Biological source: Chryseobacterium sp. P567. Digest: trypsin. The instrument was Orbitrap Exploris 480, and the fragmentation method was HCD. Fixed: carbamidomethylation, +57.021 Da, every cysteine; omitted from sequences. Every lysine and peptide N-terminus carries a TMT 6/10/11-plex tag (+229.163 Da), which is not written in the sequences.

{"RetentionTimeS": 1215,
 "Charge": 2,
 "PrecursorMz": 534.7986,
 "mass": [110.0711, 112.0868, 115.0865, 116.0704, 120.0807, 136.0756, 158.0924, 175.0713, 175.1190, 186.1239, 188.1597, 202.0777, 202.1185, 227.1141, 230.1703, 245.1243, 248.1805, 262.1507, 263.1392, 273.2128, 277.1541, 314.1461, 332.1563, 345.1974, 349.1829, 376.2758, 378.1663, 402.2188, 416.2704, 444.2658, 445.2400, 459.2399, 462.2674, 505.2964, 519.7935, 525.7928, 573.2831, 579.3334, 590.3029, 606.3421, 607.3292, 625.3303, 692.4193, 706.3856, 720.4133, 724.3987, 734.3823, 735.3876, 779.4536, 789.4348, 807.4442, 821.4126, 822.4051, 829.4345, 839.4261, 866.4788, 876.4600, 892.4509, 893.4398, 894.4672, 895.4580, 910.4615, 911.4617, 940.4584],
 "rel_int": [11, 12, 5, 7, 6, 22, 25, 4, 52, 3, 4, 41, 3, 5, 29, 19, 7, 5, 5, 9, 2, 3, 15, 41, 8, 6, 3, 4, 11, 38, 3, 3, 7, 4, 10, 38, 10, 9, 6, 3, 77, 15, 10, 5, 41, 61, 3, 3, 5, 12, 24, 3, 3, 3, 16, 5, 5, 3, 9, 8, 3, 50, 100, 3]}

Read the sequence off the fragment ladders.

Precursor m/z 534.7986, charge 2+, neutral mass 1067.583 Da.

y ladder (C-terminus first), start = water + proton (19.018):
y1 175.1190: +156.1012 = R
y2 262.1507: +87.0317 = S
y3 349.1829: +87.0322 = S
y4 462.2674: +113.0845 = L/I
y5 625.3303: +163.0629 = Y
y6 724.3987: +99.0684 = V
Spacing between the final y ion and MH+: 344.19 = possibly D, after taking off the terminal +229.16

b fragments, read from the N-terminus, starting with one proton (1.007):
b1 345.1974: +344.1901 = possibly D, after taking off the terminal +229.16
b2 444.2658: +99.0684 = V
b3 607.3292: +163.0634 = Y
b4 720.4133: +113.0841 = L/I
b5 807.4442: +87.0309 = S
Step from the last b ion to MH+ less water: 243.14 = a gap that could be R + S

From these steps alone: {344.1901}VYLSSR. Leu and Ile weigh the same, so both are written L.

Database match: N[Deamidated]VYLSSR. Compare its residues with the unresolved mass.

Gap 344.1901 -> [TMT6plex]-N[Deamidated] (344.190)
The peptide's calculated mass is 1067.581 Da.

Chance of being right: 0.99
Matched peaks: 112.0868 (imm(R-NH3)) | 136.0756 (imm(Y)) | 158.0924 (y1-NH3) | 175.0713 (internal SS) | 175.1190 (y1) | 230.1703 (intact tag) | 245.1243 (y2-NH3) | 262.1507 (y2) | 263.1392 (internal VY) | 277.1541 (internal YL) | 332.1563 (y3-NH3) | 345.1974 (b1) | 349.1829 (y3) | 416.2704 (a2) | 444.2658 (b2) | 445.2400 (y4-NH3) | 462.2674 (y4) | 525.7928 (precursor-H2O²⁺) | 579.3334 (a3) | 590.3029 (b3-NH3) | 607.3292 (b3) | 625.3303 (y5) | 692.4193 (a4) | 706.3856 (y6-H2O) | 720.4133 (b4) | 724.3987 (y6) | 779.4536 (a5) | 789.4348 (b5-H2O) | 807.4442 (b5) | 876.4600 (b6-H2O)